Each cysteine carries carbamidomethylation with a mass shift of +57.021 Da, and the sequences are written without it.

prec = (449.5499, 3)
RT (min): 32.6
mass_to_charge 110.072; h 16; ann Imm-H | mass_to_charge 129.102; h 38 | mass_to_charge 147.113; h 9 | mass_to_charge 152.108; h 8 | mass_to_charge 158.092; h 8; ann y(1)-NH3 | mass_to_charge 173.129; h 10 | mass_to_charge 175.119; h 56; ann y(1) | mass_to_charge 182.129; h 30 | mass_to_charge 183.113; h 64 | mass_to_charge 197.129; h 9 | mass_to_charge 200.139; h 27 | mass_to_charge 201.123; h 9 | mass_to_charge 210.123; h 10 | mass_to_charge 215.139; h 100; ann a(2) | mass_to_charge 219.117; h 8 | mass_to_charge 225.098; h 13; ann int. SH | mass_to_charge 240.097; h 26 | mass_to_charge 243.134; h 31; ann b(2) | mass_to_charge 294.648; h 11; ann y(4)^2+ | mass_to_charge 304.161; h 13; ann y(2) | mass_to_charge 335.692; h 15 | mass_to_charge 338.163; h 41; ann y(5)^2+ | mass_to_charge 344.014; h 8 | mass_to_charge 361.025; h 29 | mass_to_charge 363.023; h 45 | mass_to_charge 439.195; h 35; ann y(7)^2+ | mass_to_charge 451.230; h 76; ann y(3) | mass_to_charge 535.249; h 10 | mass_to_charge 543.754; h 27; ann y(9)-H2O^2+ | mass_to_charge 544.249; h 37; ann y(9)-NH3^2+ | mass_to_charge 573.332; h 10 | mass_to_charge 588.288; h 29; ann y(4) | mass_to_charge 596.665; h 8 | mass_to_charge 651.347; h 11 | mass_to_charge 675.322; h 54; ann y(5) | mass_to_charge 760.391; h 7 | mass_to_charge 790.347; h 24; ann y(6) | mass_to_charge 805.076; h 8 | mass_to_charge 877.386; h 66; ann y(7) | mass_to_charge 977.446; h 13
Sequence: LEQVSDSHFQ(deam)R
Assignment confidence: 0.99
Modifications: deamidation on Q10 | Theoretical neutral mass: 1345.6262 Da | Precursor mass error: +1.2 ppm | Cleavages seen: 8 of 10 | Species: Homo sapiens | Neutral mass: 1345.628 Da | Residues the ladder does not order: L1-E2, Q3-V4

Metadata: The sample material stems from Homo sapiens. Proteins were digested with trypsin. The fragments were produced by HCD.